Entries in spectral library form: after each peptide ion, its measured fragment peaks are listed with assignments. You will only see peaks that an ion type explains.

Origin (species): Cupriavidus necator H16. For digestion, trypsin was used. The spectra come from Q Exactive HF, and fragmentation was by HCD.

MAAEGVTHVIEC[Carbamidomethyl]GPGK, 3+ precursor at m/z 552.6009
115.087 7 [int AA-CO], 129.102 40 [y1-H2O], 130.086 9 [y1-NH3], 143.082 10 [int AA], 147.113 13 [y1],
155.081 10 [int GP], 173.092 26 [int AE-CO], 175.090 100 [a2], 201.087 15 [int AE], 203.085 65 [b2],
239.114 7 [int TH], 258.109 14 [int AEG], 258.144 10 [int GVT], 274.122 17 [b3], 301.187 21 [y3],
358.209 17 [y4], 498.750 20 [y9++], 518.240 20 [y5], 549.275 23 [y10++], 627.319 44 [y12++],
647.282 23 [y6], 682.835 15 [y13-H2O++], 691.841 26 [y13++], 727.359 86 [y14++], 760.367 47 [y7],
762.878 72 [y15++], 859.434 37 [y8], 996.495 29 [y9], 1097.540 29 [y10]
ID confidence: 0.99

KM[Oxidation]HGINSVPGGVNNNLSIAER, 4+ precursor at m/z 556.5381
155.082 7 [int PG], 175.119 17 [y1], 212.103 10 [int PGG], 229.093 6 [int NN], 304.161 6 [y2],
311.171 11 [int VPGG], 342.177 8 [int NNL], 375.199 25 [y3], 383.687 15 [b7-H2O++], 392.692 18 [b7++],
425.213 12 [int PGGVN], 433.220 10 [b8-H2O++], 442.226 18 [b8++], 488.283 28 [y4], 539.257 11 [b11-NH3++],
547.775 14 [b11++], 575.315 100 [y5], 583.304 6 [b5], 597.311 6 [b12++], 662.339 11 [y13-NH3++],
670.851 11 [y13++], 688.399 23 [y6], 711.358 7 [b14++], 768.374 6 [b15++], 785.415 6 [y7-NH3],
802.435 13 [y7], 819.449 13 [b8-CH4SO], 865.436 7 [b8-H2O], 883.445 26 [b8], 916.485 6 [y8],
1030.528 6 [y9]
ID confidence: 0.99

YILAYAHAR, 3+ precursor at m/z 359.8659
86.097 81 [imm(L/I)], 110.072 6 [imm(H)], 136.076 100 [imm(Y)], 157.134 19 [int LA-CO], 175.119 9 [y1],
185.129 9 [int LA], 192.111 7 [y3++], 199.181 8 [int IL-CO], 207.113 7 [int AY-CO], 209.103 2 [int AH],
227.175 4 [int IL], 227.630 4 [y4++], 235.108 4 [int AY], 246.156 5 [y2], 249.160 35 [a2],
277.155 4 [b2], 309.161 17 [y5++], 344.680 12 [y6++], 348.194 2 [int LAY], 366.188 2 [y3-NH3],
372.167 1 [int YAH], 383.215 11 [y3], 401.222 5 [y7++], 454.252 19 [y4], 600.287 2 [y5-NH3],
617.315 30 [y5], 688.352 22 [y6], 801.440 2 [y7]
ID confidence: 0.99

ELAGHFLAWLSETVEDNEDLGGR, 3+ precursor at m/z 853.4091
183.113 4 [int LS-H2O], 201.124 10 [int LS], 215.139 6 [a2], 217.082 9 [int SE], 232.140 6 [y2],
243.134 4 [b2], 258.123 3 [int AW], 289.162 22 [y3], 300.119 26 [int SET-H2O], 318.130 7 [int SET],
402.246 23 [y4], 499.265 5 [y5-H2O], 508.251 4 [b5], 513.263 8 [b9++], 517.273 15 [y5],
569.806 8 [b10++], 604.316 6 [b11-H2O++], 613.321 4 [b11++], 646.316 10 [y6], 655.319 9 [b6],
719.361 7 [b13-H2O++], 728.367 4 [b13++], 750.395 6 [b7-H2O], 760.358 29 [y7], 768.404 16 [b7],
821.431 13 [b8-H2O], 839.441 39 [b8], 858.360 4 [y8-NH3], 875.385 46 [y8], 986.417 14 [y9-H2O],
997.525 6 [a9], 1004.428 100 [y9], 1007.515 8 [b9-H2O], 1025.521 49 [b9], 1103.496 36 [y10],
1120.595 5 [b10-H2O], 1138.604 35 [b10], 1187.518 4 [y11-NH3], 1204.545 30 [y11], 1207.636 7 [b11-H2O],
1225.633 8 [b11], 1315.578 4 [y12-H2O], 1333.584 7 [y12], 1336.673 5 [b12-H2O], 1354.683 5 [b12],
1402.607 7 [y13-H2O], 1420.614 18 [y13], 1437.717 10 [b13-H2O], 1455.724 4 [b13]
ID confidence: 0.99